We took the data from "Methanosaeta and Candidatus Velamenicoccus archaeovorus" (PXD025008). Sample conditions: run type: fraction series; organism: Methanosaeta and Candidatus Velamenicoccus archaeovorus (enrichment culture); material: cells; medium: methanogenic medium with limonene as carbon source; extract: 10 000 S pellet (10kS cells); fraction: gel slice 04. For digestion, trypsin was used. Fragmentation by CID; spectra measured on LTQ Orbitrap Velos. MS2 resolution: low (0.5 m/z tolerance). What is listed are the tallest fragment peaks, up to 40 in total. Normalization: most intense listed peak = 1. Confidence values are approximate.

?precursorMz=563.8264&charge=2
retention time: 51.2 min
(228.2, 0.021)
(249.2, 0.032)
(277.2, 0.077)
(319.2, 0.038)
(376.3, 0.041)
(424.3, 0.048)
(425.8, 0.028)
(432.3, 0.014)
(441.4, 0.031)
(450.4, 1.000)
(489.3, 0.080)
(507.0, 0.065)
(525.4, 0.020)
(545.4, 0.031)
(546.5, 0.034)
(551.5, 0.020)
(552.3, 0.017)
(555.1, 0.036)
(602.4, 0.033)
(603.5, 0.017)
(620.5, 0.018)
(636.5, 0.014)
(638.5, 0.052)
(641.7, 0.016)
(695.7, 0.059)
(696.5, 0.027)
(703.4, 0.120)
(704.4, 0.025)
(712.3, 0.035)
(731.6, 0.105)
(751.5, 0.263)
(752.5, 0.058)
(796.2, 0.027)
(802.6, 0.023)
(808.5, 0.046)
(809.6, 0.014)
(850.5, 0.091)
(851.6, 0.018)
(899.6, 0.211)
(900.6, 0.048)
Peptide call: GGLPVTLGLDGK
Probability correct: 99%
Lower-ranked matches: none in contention
Chemical formula: C50H87N13O16; Precursor error: -1.0 ppm; Explained intensity: 63%; Precursor neutral mass: 1125.638 Da
Matched peaks:
mz,ion
319.2,y3+
432.3,y4+
489.3,y5+
602.4,y6+
703.4,y7+
802.6,y8+
899.6,y9+
450.4,y9++
507.0,y10++
228.2,b3+
424.3,b5+
525.4,b6+
638.5,b7+
808.5,b9+
603.5,y6+ 13C
704.4,y7+ 13C
809.6,b9+ 13C
900.6,y9+ 13C